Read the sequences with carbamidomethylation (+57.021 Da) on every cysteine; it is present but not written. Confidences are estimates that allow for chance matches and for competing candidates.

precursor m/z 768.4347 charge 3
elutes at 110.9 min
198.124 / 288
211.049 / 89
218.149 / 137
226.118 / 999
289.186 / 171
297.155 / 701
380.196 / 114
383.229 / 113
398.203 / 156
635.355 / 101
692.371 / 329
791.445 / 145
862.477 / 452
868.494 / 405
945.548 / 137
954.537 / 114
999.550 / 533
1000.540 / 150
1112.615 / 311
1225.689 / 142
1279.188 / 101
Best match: VAPQATPLATQLLHAVGFAQAAK
Estimated confidence: very high
Alternative assignments: none in contention
Mods: none
Monoisotopic mass: 2302.2798 Da
Precursor error: +1.1 ppm
Explained intensity: 78%
Observed mass: 2302.282 Da
Order not fixed by the main ion series: V1-Q4, A5-T6, P7-L12, L13-H14, F18-Q20, A22-K23
Ions assigned: y(2) 218.149, y(3) 289.186, y(6) 635.355, y(7) 692.371, y(8) 791.445, y(9) 862.477, y(11) 1112.615, y(17)^2 868.494, y(19)^2 954.537, internal PQ-CO 198.124, internal PQ 226.118, internal APQ 297.155, internal ATPL 383.229, internal PQAT 398.203

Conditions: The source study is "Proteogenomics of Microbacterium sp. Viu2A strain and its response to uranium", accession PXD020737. Species sampled: Microbacterium sp. The peptides result from digestion with trypsin. Instrument for these spectra: Q Exactive HF.